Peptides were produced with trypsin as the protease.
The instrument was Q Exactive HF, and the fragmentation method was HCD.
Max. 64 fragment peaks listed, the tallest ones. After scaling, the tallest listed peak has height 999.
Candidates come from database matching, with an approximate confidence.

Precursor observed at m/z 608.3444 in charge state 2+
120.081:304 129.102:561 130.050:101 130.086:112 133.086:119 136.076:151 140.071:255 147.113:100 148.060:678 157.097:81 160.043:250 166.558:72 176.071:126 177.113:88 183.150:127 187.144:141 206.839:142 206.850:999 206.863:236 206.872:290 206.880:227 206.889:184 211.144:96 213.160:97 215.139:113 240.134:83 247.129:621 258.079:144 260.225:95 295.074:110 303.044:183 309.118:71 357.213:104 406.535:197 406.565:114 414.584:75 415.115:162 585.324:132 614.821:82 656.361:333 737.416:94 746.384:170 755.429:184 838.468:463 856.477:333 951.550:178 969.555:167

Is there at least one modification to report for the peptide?
The answer is no.

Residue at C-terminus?
It is glutamate (E).

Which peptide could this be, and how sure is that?
KEVVEAVTIVE
Confidence: 99%

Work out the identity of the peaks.
y1-H2O (130.050); y1 (148.060); b2-H2O (240.134); y2 (247.129); b3 (357.213); b5 (585.324); b6 (656.361); b7-H2O (737.416); b7 (755.429); b8-H2O (838.468); b8 (856.477); b9-H2O (951.550); b9 (969.555)

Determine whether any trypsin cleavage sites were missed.
missed=1; after K1.

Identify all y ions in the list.
y1 and y2.

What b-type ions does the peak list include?
b3, b5, b6, b7, b8 and b9.